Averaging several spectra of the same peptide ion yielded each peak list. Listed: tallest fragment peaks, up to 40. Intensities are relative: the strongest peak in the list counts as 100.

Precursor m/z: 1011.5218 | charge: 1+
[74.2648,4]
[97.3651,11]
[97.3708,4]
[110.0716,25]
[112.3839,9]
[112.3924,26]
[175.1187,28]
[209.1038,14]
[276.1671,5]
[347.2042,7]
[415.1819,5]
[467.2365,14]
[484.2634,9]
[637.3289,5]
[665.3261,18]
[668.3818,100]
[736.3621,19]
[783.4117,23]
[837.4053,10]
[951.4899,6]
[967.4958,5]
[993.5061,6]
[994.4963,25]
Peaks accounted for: 175.1187 is y1 +R, 276.1671 is y2 +T, 347.2042 is y3 +A, 484.2634 is y4 +H, 668.3818 is y6 +AL, 783.4117 is y7 +D, 415.1819 is b4, 665.3261 is b6 +LH, 736.3621 is b7 +A, 837.4053 is b8 +T, 467.2365 is y4-NH3, 637.3289 is a6, 993.5061 is p-H2O, 994.4963 is p-NH3, 209.1038 is HA internal, 110.0716 is H immonium
Top hit: VEDALHATR 0.99
Elemental formula: C42H70N14O15
Bond coverage: 7 of 8

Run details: The sample comes from Escherichia coli. MS/MS fragmentation: HCD.